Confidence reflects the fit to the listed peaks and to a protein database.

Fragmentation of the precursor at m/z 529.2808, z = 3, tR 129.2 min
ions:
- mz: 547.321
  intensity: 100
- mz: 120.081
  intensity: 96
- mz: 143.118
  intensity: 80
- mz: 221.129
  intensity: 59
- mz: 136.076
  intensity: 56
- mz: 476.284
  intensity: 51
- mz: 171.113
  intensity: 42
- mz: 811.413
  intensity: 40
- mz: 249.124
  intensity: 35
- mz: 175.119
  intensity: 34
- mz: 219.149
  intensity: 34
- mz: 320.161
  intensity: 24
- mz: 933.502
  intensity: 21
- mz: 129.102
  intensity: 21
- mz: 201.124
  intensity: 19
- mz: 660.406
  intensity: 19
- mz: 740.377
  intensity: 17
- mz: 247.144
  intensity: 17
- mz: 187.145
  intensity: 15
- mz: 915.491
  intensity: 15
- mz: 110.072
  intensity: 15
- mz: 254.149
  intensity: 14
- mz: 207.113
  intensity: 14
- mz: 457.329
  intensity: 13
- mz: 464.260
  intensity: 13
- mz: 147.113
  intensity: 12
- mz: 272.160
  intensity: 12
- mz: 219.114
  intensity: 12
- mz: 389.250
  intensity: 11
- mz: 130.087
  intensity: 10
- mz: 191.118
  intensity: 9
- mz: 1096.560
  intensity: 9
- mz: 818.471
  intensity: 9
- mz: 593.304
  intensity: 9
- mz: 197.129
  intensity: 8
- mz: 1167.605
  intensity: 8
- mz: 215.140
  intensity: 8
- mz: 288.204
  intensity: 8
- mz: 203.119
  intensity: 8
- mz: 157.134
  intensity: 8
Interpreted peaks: 120.081 [Imm-F] | 136.076 [Imm-Y] | 143.118 [a(2)] | 171.113 [b(2)] | 175.119 [y(1)] | 187.145 [internal TI-CO] | 191.118 [internal FA-CO] | 197.129 [internal TI-H2O] | 201.124 [internal VT] | 215.140 [internal TI] | 219.114 [internal FA] | 221.129 [internal TF-CO] | 249.124 [internal TF] | 254.149 [b(3)-H2O] | 272.160 [b(3)] | 288.204 [y(2)] | 320.161 [internal TFA] | 389.250 [y(3)] | 476.284 [y(4)] | 547.321 [y(5)] | 660.406 [y(6)] | 818.471 [y(8)] | 915.491 [y(9)-H2O] | 933.502 [y(9)] | 1096.560 [y(10)] | 1167.605 [y(11)]
Interpretation: AVTFAYN(+0.98)GTIASTLR (secure, 98%)
Elemental formula: C71H112N18O23 | Calculated monoisotopic mass: 1584.8148 Da | Precursor error: +3.7 ppm | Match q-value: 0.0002 | Protein match: Cytochrome b-c1 complex subunit 7 (CELE_T02H6.11, Q9N5E4) | Protein positions: 9-23 | Organism: Caenorhabditis elegans

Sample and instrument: Species listed for the study: Caenorhabditis elegans and Homo sapiens. Cleavage enzyme: trypsin. The peptide ions were fragmented by HCD; the mass spectrometer was Q Exactive HF.